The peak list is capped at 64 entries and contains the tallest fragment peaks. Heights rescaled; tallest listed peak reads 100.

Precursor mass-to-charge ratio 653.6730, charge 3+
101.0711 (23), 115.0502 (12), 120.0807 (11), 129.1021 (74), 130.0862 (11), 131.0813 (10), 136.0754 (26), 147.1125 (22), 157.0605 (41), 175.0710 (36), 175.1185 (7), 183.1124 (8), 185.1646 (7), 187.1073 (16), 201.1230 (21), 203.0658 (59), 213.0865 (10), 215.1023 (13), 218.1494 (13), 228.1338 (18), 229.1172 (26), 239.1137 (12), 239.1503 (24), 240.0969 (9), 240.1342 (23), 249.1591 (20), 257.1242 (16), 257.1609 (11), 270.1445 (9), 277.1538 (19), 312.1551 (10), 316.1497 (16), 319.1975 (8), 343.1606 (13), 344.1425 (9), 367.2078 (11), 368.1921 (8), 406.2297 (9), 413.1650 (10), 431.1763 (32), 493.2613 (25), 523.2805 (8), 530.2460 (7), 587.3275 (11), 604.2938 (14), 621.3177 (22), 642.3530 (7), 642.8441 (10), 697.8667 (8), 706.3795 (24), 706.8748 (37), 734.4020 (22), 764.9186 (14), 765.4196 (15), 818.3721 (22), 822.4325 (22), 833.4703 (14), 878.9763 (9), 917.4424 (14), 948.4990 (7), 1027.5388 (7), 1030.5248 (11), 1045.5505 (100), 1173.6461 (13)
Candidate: SDLDVQQKPDVLQSSTAK, probability 0.99
Mods: none; Theoretical neutral mass: 1957.9956 Da; Matched intensity: 73%; Taxon: Drosophila melanogaster; Neutral mass: 1957.997 Da; Termini: one end was not made by the enzyme; Residues the ladder does not order: S1-D2
Interpreted peaks: 101.0711: Imm-Q | 129.1021: y(1)-H2O+ | 130.0862: y(1)-NH3+ | 147.1125: y(1)+ | 175.0710: a(2)+ | 187.1073: int(DV-CO) | 201.1230: y(2)-NH3+ | 203.0658: b(2)+ | 213.0865: int(PD) | 215.1023: int(DV) | 218.1494: y(2)+ | 228.1338: int(VQ) | 229.1172: int(DL) | 257.1242: int(QQ) | 257.1609: int(QK) | 312.1551: int(PDV) | 316.1497: b(3)+ | 319.1975: y(3)+ | 343.1606: int(DVQ) | 344.1425: int(DLD) | 406.2297: y(4)+ | 413.1650: b(4)-H2O+ | 431.1763: b(4)+ | 493.2613: y(5)+ | 523.2805: y(10)++ | 530.2460: b(5)+ | 587.3275: y(11)++ | 604.2938: y(6)-NH3+ | 621.3177: y(6)+ | 642.3530: y(12)-H2O++ | 642.8441: y(12)-NH3++ | 706.3795: y(13)-H2O++ | 706.8748: y(13)-NH3++ | 734.4020: y(7)+ | 764.9186: y(14)++ | 765.4196: y(14)++ M+1 | 822.4325: y(15)++ | 833.4703: y(8)+ | 878.9763: y(16)++ | 948.4990: y(9)+ | 1027.5388: y(10)-H2O+ | 1045.5505: y(10)+ | 1173.6461: y(11)+

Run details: The sample was sourced from Drosophila melanogaster. Enzyme: trypsin. Which instrument and fragmentation? Q Exactive and HCD.